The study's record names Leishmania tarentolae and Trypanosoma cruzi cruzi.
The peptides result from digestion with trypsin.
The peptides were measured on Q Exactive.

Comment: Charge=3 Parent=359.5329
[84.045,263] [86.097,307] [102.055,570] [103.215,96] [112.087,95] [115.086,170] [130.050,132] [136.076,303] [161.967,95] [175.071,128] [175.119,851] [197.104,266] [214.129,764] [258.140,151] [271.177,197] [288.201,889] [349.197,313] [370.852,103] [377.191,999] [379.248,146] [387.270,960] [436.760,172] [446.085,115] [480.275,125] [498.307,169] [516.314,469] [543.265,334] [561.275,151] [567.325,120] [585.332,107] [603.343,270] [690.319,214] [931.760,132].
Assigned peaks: y1 175.119, y2 288.201, y3 387.270, y4 516.314, y5 603.343, b2 214.129, b3 377.191, b5 561.275, b6 690.319, y2-NH3 271.177, y4-H2O 498.307, y5-H2O 585.332, b2-NH3 197.104, b5-H2O 543.265, a3 349.197, imm E-H2O 84.045, imm L/I 86.097, imm E 102.055, imm R-NH3 112.087, imm Y 136.076
Peptide: GRYPSEVLR - very strong
Mods: none | Precursor error: -0.5 ppm | Explained intensity: 83% | Backbone bonds with an ion: 7 of 8 | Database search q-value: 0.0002 | Precursor neutral mass: 1075.577 Da | Stretches of unproven order: G1-R2